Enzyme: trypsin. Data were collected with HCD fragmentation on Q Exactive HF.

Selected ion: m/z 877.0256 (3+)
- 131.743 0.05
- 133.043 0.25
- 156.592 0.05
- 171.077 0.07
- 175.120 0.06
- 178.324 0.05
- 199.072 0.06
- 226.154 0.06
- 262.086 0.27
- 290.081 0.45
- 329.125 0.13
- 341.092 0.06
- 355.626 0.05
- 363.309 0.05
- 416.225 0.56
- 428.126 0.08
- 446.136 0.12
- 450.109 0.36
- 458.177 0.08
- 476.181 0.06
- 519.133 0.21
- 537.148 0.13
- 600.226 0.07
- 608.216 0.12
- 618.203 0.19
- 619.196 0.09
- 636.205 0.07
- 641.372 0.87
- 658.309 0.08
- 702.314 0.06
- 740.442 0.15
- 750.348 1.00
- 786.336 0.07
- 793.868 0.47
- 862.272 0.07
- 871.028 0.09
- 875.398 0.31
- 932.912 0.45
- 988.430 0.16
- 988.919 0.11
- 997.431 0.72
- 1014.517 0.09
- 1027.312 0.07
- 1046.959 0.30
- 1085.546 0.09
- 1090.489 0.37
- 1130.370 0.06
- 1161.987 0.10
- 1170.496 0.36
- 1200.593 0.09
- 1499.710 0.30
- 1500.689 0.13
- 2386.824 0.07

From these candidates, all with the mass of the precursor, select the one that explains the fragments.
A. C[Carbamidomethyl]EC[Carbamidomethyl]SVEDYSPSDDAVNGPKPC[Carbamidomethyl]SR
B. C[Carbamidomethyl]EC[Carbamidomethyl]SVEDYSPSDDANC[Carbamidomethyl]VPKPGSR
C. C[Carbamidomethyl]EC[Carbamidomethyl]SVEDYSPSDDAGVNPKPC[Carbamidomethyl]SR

B

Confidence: very strong, 99%
What each peak is: a1 = 133.043, y1 = 175.120, internal-PK = 226.154, a2 = 262.086, b2 = 290.081, y4 = 416.225, b3 = 450.109, internal-EC[Carbamidomethyl]SV = 476.181, b4-H2O = 519.133, b4 = 537.148, internal-PSDDAN = 600.226, a5 = 608.216, b5-H2O = 618.203, b5 = 636.205, y6 = 641.372, y12²⁺ = 658.309, y7 = 740.442, y14²⁺ = 750.348, y15²⁺ = 793.868, b7-H2O = 862.272, precursor-H2O³⁺ = 871.028, y16²⁺ = 875.398, y17²⁺ = 932.912, y18-H2O²⁺ = 988.430, y18-NH3²⁺ = 988.919, y18²⁺ = 997.431, y9 = 1014.517, y19²⁺ = 1046.959, y10 = 1085.546, y20²⁺ = 1090.489, b9 = 1130.370, y21-NH3²⁺ = 1161.987, y21²⁺ = 1170.496, y11 = 1200.593, y14 = 1499.710